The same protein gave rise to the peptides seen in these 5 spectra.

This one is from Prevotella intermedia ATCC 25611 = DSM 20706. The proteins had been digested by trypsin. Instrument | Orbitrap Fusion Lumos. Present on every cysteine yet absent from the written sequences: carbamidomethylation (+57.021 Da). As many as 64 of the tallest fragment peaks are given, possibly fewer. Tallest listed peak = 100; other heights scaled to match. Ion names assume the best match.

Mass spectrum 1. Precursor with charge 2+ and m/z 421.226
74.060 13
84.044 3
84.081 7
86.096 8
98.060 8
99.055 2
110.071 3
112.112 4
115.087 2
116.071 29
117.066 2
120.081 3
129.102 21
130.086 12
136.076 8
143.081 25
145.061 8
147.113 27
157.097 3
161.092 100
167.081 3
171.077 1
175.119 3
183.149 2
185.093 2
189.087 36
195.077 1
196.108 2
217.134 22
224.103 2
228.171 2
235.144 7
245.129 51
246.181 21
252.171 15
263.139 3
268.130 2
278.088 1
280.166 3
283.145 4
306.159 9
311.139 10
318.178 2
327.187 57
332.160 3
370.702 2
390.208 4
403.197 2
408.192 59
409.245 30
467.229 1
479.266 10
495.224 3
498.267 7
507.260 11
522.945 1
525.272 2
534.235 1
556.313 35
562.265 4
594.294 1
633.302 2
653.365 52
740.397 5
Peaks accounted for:
161.092	a2
408.192	int PFY
327.187	y5^2
653.365	y5
245.129	int PF
189.087	b2
556.313	y4
409.245	y3
147.113	y1
217.134	int PF-CO
129.102	y1-H2O
246.181	y2
74.060	a1
130.086	y1-NH3
507.260	int PFYV
311.139	int FY
136.076	Y immonium
84.081	K-NH3 immonium
235.144	int YV-CO
740.397	y6
283.145	int FY-CO
157.097	int SP-CO
263.139	int YV
167.081	int SP-H2O
120.081	F immonium
495.224	int SPFY
332.160	int SPF
228.171	y2-H2O
268.130	b3-H2O
370.702	y6^2
185.093	int SP
171.077	b2-H2O
Hits: {"TSPFYVK": "almost certain"}

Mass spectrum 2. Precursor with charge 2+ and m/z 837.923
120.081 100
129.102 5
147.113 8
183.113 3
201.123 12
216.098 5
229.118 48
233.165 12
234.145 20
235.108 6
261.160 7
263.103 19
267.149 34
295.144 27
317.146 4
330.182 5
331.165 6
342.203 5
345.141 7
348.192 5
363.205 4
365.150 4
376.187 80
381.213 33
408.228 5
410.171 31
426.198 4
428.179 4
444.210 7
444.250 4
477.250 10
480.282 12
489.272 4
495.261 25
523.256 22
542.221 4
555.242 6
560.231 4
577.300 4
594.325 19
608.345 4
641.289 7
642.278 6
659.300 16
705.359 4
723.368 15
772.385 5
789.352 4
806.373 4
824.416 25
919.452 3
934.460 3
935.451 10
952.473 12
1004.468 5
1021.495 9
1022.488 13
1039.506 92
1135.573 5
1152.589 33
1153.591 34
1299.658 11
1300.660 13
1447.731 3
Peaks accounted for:
120.081	F immonium
1039.506	y9
376.187	b3
229.118	b2
267.149	int FF-CO
1153.591	y10+i
381.213	y3
1152.589	y10
410.171	int DFF
295.144	int FF
824.416	y7
495.261	a4
523.256	b4
234.145	y2
594.325	y5
263.103	int DF
723.368	b6
1300.660	y11+i
1022.488	y9-NH3
233.165	int FI-CO
952.473	b8
201.123	a2
480.282	y4
1299.658	y11
935.451	b8-NH3
1021.495	y9-H2O
147.113	y1
444.210	int TENV
261.160	int FI
345.141	int TEN
235.108	int FS
348.192	a3
1135.573	y10-NH3
129.102	y1-H2O
216.098	int SQ
408.228	int FFI
577.300	y5-NH3
705.359	b6-H2O
317.146	int SQT
363.205	y3-H2O
934.460	b8-H2O
Hits: {"IDFFISQTENVFSK": "almost certain"}

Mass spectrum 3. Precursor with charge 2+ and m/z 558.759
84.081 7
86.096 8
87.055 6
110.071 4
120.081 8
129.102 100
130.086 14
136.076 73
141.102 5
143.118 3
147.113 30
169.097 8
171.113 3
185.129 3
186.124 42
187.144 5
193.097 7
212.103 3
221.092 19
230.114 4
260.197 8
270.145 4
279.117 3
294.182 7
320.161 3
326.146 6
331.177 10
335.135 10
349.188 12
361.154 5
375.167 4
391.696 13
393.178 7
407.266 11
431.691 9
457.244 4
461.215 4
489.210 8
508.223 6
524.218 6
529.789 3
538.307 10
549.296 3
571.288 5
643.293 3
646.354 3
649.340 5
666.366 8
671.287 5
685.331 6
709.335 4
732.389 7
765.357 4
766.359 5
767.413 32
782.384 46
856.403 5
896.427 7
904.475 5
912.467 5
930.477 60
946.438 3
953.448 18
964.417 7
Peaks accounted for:
129.102	y1-H2O
136.076	Y immonium
782.384	y6
147.113	y1
221.092	b2
953.448	y8
130.086	y1-NH3
391.696	y6^2
335.135	b3
120.081	F immonium
489.210	int PNNY
84.081	K-NH3 immonium
896.427	y7
294.182	y2
193.097	a2
87.055	N immonium
685.331	y5
326.146	int NPN
571.288	y4
457.244	y3
765.357	y6-NH3
Hits: {"YGNPNNYFK": "almost certain"}
Looks chimeric with: GKYTQMFIK (2+, m/z 558.30): b2 186.124, y2 260.197, b3 349.188, y3 407.266, y4 538.307, y5 666.366, b6 709.335, y6 767.413, b7 856.403, y7 930.477

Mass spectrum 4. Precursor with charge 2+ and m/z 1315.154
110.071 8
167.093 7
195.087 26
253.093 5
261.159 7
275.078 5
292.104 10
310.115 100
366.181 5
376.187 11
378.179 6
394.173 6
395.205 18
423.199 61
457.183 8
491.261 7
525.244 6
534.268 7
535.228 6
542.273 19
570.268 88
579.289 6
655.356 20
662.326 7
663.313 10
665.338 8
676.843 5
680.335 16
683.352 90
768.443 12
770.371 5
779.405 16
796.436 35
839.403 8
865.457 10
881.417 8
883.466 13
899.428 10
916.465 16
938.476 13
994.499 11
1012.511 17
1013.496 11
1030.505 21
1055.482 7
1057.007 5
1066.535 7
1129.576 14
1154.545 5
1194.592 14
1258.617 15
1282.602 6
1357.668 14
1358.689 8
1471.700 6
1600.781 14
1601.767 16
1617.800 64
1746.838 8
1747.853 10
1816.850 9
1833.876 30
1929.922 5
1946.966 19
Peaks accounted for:
310.115	b3
683.352	b6
570.268	b5
1617.800	y13
423.199	b4
796.436	b7
1833.876	y15
195.087	b2
1030.505	y8
655.356	a6
1946.966	y16
542.273	a5
395.205	a4
1012.511	b9
779.405	y6
680.335	y5
916.465	y7
1258.617	y10
1600.781	y13-NH3
1129.576	y9
883.466	b8
768.443	a7
994.499	b9-H2O
376.187	int DIF
865.457	b8-H2O
292.104	b3-H2O
1747.853	y14+i
663.313	y5-NH3
1816.850	y15-NH3
110.071	H immonium
1746.838	y14
665.338	b6-H2O
261.159	y2
534.268	y4-H2O
167.093	a2
253.093	int HD
1929.922	y16-NH3
Hits: {"GHDIFILSEPYVEVNHVQQYNK": "almost certain"}

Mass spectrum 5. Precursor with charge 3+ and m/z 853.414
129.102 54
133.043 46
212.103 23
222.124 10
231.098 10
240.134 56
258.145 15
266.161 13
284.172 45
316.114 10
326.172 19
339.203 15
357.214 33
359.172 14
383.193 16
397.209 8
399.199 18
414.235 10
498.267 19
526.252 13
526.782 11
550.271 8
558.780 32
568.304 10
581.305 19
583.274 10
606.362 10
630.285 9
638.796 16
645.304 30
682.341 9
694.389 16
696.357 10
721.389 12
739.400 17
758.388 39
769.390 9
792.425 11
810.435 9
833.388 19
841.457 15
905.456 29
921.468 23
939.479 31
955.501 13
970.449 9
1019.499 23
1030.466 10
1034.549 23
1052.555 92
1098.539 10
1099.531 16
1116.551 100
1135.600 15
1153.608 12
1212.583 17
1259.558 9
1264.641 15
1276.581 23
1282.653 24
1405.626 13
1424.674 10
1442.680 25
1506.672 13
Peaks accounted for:
1116.551	y9
1052.555	b10
240.134	b2-H2O
129.102	y1-H2O
133.043	C(cam) immonium
284.172	y2
758.388	y6
357.214	b3
558.780	y9^2
939.479	b9
645.304	y5
905.456	y7
1442.680	b13
1282.653	b12
1019.499	y8
212.103	int PN
1034.549	b10-H2O
1276.581	y10
921.468	b9-H2O
581.305	y5-CH4SO
498.267	y4
326.172	int PLD
399.199	y3
1212.583	y10-CH4SO
739.400	b7
383.193	int GPLD
638.796	y10^2
694.389	y6-CH4SO
1099.531	y9-NH3
258.145	b2
339.203	b3-H2O
1135.600	b11-H2O
841.457	y7-CH4SO
1264.641	b12-H2O
359.172	int PNF
266.161	y2-H2O
1506.672	y12
526.252	int PLDAE
1405.626	y11
955.501	y8-CH4SO
721.389	b7-H2O
1153.608	b11
792.425	b8-H2O
526.782	b10^2
1098.539	y9-H2O
231.098	int TE
1424.674	b13-H2O
414.235	b4
568.304	b11-H2O^2
316.114	int DAE
606.362	b6-H2O
810.435	b8
630.285	y10-NH3^2
1259.558	y10-NH3
397.209	b4-NH3
550.271	y9-NH3^2
Hits: {"EKVGPLDAELTECPNFLM(ox)VDHK": "almost certain"}

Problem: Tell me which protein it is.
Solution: Uncharacterized protein (CUB97_09355, A0A2M8MBF3).

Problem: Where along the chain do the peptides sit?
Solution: TSPFYVK (3-9), GHDIFILSEPYVEVNHVQQYNK (100-121), EKVGPLDAELTECPNFLMVDHK (263-284), YGNPNNYFK (308-316), IDFFISQTENVFSK (317-330).

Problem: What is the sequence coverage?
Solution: 74 of its 382 residues (19%).